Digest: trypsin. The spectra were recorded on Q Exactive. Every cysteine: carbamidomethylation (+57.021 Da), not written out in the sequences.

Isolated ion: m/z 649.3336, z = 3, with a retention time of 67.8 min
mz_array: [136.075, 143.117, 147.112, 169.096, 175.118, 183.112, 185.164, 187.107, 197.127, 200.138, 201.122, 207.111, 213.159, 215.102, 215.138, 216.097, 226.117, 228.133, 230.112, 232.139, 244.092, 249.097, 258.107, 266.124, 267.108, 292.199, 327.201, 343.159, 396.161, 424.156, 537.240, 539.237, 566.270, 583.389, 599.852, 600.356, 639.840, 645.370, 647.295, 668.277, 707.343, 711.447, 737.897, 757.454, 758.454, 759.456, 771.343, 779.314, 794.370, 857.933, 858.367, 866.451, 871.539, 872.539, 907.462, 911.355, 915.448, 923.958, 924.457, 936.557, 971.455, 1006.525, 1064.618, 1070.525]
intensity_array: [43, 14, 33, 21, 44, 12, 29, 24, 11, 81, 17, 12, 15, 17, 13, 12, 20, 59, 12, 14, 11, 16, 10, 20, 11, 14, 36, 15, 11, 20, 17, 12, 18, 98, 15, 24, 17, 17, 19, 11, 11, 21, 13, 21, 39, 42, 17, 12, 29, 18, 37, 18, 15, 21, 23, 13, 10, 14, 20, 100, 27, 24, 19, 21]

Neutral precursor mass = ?
First m/z − 1.00728, then × 3: 1944.979 Da.

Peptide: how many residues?
16 residues in total.

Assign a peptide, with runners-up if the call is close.
VDQESWHQPQQPVVLR - 0.99

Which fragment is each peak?
936.557 = y8; 583.389 = y5; 175.118 = y1; 187.107 = a2; 711.447 = y6; 924.457 = y15^2 13C; 1064.618 = y9; 857.933 = y14-NH3^2; 866.451 = y14^2; 215.102 = b2; 343.159 = b3; 923.958 = y15^2; 292.199 = y5^2; 737.897 = y12^2; 539.237 = internal SWHQ; 915.448 = y15-NH3^2

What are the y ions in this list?
y1, y5, y6, y8, y9, y12, y14 and y15.